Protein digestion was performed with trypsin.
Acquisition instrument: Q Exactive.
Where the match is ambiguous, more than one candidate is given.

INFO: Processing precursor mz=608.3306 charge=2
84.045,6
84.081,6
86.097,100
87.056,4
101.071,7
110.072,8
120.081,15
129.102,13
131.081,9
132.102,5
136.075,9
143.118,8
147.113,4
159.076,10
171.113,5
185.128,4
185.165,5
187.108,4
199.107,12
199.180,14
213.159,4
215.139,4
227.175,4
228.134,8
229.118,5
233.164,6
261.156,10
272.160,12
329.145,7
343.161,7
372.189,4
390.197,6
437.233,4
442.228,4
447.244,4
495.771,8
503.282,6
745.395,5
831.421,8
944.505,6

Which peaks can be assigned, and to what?
84.045	imm. E-H2O
84.081	imm. K-NH3
86.097	imm. L/I
87.056	imm. N
129.102	y1-H2O
131.081	a2
147.113	y1
159.076	b2
185.128	internal-AI
185.165	internal-VI-CO
199.180	internal-II-CO
213.159	internal-VI
227.175	internal-II
228.134	internal-IN
261.156	y2
272.160	b3
329.145	internal-NDV
343.161	internal-IND
372.189	y3-H2O
390.197	y3
442.228	internal-INDV
503.282	y4
831.421	y7
944.505	y8

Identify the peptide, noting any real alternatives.
SAIINDVIENK
Assignment confidence: 99%

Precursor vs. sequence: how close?
Against the calculated m/z of 608.3326, the error is -3.3 ppm.

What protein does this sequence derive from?
Titin isoform X1 (ttn.2, A0AC58GHF7), residues 11887 to 11897.

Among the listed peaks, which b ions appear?
b2 and b3.